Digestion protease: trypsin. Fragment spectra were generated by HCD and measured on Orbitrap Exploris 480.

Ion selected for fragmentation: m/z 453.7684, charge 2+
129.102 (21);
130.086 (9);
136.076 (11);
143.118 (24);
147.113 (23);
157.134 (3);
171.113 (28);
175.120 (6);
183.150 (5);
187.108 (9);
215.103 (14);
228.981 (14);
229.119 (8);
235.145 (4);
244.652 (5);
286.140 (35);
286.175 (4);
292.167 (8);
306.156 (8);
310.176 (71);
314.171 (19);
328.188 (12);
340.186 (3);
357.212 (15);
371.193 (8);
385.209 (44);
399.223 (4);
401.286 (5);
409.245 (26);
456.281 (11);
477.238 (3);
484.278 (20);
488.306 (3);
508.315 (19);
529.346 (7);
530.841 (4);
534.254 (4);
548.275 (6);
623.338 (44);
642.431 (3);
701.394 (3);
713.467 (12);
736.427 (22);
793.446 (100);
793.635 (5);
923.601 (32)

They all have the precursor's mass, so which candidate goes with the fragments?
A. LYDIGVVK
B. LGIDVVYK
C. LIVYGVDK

B, that is, LGIDVVYK. b and y ions matched: 2 for A, 9 for B and 2 for C.

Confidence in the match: secure
Peak assignments:
147.113	y1
310.176	y2
409.245	y3
508.315	y4
623.338	y5
736.427	y6
793.446	y7
171.113	b2
399.223	b4
129.102	y1-18
130.086	y1-17
292.167	y2-18
143.118	a2
187.108	DV-28 internal
215.103	DV internal
229.119	ID internal
286.140	GID internal
314.171	DVV internal
328.188	IDV internal
385.209	GIDV internal
477.238	DVVY internal
136.076	imm(Y)
Looks chimeric with: MPAHPIALQLIR [z=3] - y1 175.120, y3 401.286, y4 529.346, y5 642.431, y6 713.467, y8 923.601